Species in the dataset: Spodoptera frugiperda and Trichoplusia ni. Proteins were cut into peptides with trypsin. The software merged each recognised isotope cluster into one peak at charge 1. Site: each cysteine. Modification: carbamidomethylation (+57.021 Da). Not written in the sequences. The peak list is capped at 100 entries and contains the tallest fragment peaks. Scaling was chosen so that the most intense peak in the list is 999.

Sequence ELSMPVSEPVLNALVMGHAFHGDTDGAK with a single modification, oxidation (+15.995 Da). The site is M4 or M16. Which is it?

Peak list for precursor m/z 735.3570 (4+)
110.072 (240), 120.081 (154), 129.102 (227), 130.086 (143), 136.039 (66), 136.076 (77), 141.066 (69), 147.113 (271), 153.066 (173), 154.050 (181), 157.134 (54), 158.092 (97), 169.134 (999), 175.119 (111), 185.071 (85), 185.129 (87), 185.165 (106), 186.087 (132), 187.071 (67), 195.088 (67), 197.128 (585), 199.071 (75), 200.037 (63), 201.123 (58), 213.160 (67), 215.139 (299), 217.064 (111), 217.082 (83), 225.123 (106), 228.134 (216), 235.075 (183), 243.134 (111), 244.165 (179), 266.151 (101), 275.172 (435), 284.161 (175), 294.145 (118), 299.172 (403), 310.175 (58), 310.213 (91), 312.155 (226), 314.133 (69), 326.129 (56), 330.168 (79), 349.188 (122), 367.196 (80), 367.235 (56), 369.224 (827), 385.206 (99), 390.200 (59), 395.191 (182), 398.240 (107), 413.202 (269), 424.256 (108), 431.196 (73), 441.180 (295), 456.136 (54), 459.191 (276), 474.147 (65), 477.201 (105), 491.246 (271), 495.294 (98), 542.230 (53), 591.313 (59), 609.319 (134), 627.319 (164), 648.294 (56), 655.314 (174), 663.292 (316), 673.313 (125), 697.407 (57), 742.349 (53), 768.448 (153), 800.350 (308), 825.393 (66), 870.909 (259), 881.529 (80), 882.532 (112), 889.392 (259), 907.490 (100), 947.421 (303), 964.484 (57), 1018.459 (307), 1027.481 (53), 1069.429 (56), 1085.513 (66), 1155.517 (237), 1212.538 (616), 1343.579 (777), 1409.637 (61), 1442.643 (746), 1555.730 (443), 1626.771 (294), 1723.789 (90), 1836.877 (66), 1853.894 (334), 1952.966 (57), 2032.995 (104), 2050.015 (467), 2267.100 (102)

M4 bears the modification, and the peptide is ELSM[Oxidation]PVSEPVLNALVMGHAFHGDTDGAK. M4 accounts for y13 at 1343.579, y14 at 1442.643 and y20 at 2050.015, which M16 cannot do.

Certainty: near certain
Peak assignments:
147.11	y1 +K
275.17	y3 +GA
390.20	y4 +D
491.25	y5 +T
663.29	y7 +GD
800.35	y8 +H
947.42	y9 +F
1018.46	y10 +A
1155.52	y11 +H
1212.54	y12 +G
1343.58	y13 +M
1442.64	y14 +V
1555.73	y15 +L
1626.77	y16 +A
870.91	y17 2+ +N
1853.89	y18 +L
1952.97	y19 +V
2050.02	y20 +P
243.13	b2 +EL
330.17	b3 +S
477.20	b4 +M[Oxidation]
889.39	b8
1085.51	b10 +PV
129.10	y1-H2O
130.09	y1-NH3
201.12	y2-NH3
1723.79	y17-NH3
1836.88	y18-NH3
2033.00	y20-NH3
225.12	b2-H2O
312.16	b3-H2O
413.20	b4-CH4SO
459.19	b4-H2O
655.31	b6-H2O
742.35	b7-H2O
825.39	b8-CH4SO
215.14	a2
157.13	internal AL-CO
158.09	internal NA-CO
169.13	internal PV-CO
185.13	internal AL
185.17	internal VL-CO
186.09	internal NA
195.09	internal GH
197.13	internal PV
199.07	internal SE-H2O
213.16	internal VL
217.06	internal SM[Oxidation]-H2O
217.08	internal SE
228.13	internal LN
235.08	internal SM[Oxidation]
266.15	internal PVS-H2O
284.16	internal PVS
299.17	internal LNA
310.21	internal PVL
314.13	internal SEP
326.13	internal MGH
398.24	internal VLNA
424.26	internal PVLN
431.20	internal SM[Oxidation]PV
495.29	internal PVLNA
110.07	H immonium
120.08	F immonium